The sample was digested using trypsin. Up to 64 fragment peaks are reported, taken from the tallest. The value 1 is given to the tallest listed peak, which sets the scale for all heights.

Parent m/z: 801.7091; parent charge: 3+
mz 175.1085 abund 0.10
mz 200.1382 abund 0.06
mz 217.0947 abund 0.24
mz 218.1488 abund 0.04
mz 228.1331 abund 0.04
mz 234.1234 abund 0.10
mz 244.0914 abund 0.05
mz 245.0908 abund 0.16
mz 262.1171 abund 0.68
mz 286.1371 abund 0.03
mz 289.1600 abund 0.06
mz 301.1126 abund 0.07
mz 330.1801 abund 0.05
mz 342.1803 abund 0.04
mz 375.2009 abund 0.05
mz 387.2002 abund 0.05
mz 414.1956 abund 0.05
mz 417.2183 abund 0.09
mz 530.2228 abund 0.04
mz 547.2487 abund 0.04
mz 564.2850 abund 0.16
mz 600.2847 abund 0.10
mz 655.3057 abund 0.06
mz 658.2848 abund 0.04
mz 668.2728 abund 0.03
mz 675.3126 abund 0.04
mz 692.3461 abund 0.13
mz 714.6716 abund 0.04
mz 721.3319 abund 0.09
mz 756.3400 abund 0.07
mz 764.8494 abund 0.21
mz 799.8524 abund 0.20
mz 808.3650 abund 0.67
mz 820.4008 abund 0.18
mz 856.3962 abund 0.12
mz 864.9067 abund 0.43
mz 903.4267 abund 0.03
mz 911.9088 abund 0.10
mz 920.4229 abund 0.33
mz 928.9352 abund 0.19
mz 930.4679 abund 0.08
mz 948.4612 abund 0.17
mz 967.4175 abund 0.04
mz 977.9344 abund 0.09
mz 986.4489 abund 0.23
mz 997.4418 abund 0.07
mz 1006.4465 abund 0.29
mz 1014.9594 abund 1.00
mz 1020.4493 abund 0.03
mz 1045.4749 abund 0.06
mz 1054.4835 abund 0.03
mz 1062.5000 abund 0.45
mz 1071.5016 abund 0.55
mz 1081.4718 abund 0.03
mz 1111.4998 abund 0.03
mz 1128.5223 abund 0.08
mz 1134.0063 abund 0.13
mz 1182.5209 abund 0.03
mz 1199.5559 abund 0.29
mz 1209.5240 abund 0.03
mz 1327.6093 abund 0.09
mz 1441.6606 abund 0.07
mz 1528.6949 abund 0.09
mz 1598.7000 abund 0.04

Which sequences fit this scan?
FNLGDQLSSNQHNQQQFQNR
Posterior probability: 99%

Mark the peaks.
289.1600: y2 | 417.2183: y3 | 564.2850: y4 | 692.3461: y5 | 820.4008: y6 | 948.4612: y7 | 1062.5000: y8 | 1199.5559: y9 | 600.2847: y9^2 | 1327.6093: y10 | 1441.6606: y11 | 721.3319: y11^2 | 1528.6949: y12 | 764.8494: y12^2 | 808.3650: y13^2 | 864.9067: y14^2 | 928.9352: y15^2 | 986.4489: y16^2 | 1014.9594: y17^2 | 1071.5016: y18^2 | 714.6716: y18^3 | 1128.5223: y19^2 | 262.1171: b2 | 375.2009: b3 | 547.2487: b5 | 675.3126: b6 | 856.3962: b15^2 | 920.4229: b16^2 | 1045.4749: y8-NH3 | 756.3400: y12-NH3^2 | 1598.7000: y13-NH3 | 799.8524: y13-NH3^2 | 977.9344: y16-NH3^2 | 1006.4465: y17-NH3^2 | 245.0908: b2-NH3 | 530.2228: b5-NH3 | 658.2848: b6-NH3 | 911.9088: b16-NH3^2 | 234.1234: a2 | 200.1382: internal-NL-CO | 228.1331: internal-NL | 244.0914: internal-DQ | 286.1371: internal-LGD | 301.1126: internal-GDQ | 414.1956: internal-LGDQ